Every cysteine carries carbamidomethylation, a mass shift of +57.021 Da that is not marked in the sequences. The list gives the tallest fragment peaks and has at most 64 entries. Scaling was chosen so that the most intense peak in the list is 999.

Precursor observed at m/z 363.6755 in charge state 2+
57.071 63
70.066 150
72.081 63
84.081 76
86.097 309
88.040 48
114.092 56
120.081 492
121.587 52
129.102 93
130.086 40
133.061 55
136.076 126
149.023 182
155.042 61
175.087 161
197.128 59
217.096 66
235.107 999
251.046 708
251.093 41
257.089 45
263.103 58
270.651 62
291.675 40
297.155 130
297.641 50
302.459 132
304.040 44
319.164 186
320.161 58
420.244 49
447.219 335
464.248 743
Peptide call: SFSGSGGK - 0.90
PTMs: none | Formula: C30H47N9O12 | Theoretical neutral mass: 725.3344 Da | Intensity explained: 31% | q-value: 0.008 | Observed mass: 725.336 Da | Stretches of unproven order: S3-K8
Labelled peaks:
imm K-17 84.081
imm F 120.081
y(1)-18 129.102
y(1)-17 130.086
b(2)-18 217.096
b(2) 235.107
y(7)^2 320.161

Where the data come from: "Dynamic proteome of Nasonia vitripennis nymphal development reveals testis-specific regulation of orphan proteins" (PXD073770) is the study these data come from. The sample under study is from Nasonia vitripennis. Digestion enzyme: trypsin. The spectra were recorded on Q Exactive HF.